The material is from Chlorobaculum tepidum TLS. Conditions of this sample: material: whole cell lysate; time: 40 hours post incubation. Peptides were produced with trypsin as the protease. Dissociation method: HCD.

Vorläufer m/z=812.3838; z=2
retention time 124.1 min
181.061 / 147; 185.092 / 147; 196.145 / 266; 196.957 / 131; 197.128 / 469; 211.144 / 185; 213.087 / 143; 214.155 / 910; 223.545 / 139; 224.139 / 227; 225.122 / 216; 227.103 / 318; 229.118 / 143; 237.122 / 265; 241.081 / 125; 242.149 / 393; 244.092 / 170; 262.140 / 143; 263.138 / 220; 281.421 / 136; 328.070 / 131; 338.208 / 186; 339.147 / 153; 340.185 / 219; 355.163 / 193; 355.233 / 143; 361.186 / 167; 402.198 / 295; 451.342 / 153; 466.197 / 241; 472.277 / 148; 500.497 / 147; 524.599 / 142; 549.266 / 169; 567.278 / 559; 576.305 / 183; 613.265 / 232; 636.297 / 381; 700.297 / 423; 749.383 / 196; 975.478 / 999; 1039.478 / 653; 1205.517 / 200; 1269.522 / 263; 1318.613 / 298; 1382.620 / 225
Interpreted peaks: y2 262.140, y4 466.197, y5 613.265, y6 700.297, y9 1039.478, y11 1269.522, y12 1382.620, b2 242.149, b3 355.233, y4-CH4SO 402.198, y5-CH4SO 549.266, y6-CH4SO 636.297, y7-CH4SO 749.383, y9-CH4SO 975.478, y12-CH4SO 1318.613, b2-H2O 224.139, b2-NH3 225.122, b3-NH3 338.208, b5-H2O 567.278, a2 214.155, int DP-CO 185.092, int DP 213.087, int PE 227.103, int LD 229.118, int PEL 340.185
Interpretation: QLLDDPELSFGM[Oxidation]DK
Certainty: very high, 99%
Modified residues: oxidation on M12; Precursor mass error: +2.0 ppm; Intensity explained: 68%; Backbone bonds with an ion: 7 of 13; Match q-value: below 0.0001; Species: Chlorobaculum tepidum; Order not fixed by the main ion series: Q1-L2, P6-L8, G11-M12, D13-K14